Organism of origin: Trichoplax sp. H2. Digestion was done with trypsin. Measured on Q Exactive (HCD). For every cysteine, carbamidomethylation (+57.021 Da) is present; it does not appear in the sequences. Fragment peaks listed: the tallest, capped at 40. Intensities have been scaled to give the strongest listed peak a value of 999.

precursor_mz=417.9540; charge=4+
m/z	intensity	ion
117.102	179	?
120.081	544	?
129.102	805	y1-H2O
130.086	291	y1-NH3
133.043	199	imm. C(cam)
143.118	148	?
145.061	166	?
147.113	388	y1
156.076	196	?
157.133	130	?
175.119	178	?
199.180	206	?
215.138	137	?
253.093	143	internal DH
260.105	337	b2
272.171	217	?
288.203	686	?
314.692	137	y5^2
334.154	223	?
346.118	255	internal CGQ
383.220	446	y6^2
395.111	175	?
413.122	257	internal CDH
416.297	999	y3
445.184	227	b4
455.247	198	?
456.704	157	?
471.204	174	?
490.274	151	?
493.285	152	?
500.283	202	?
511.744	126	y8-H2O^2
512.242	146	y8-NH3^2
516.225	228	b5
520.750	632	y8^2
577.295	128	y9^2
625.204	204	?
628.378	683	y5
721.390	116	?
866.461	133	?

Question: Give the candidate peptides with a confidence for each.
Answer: VCGQAICDHPDIRK
Estimated confidence: high, 99%
Other candidates: none found

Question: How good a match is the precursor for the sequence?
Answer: Taking 417.9541 as the calculated m/z, the error equals -0.2 ppm.

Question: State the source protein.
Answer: 10-formyltetrahydrofolate dehydrogenase (TRIADDRAFT_37496, B3RUH8, Trichoplax adhaerens), residues 650 to 663.

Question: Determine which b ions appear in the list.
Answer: b2, b4 and b5.

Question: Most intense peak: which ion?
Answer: m/z 416.297 is identified as y3, representing the last 3 residues (IRK), charge 1+.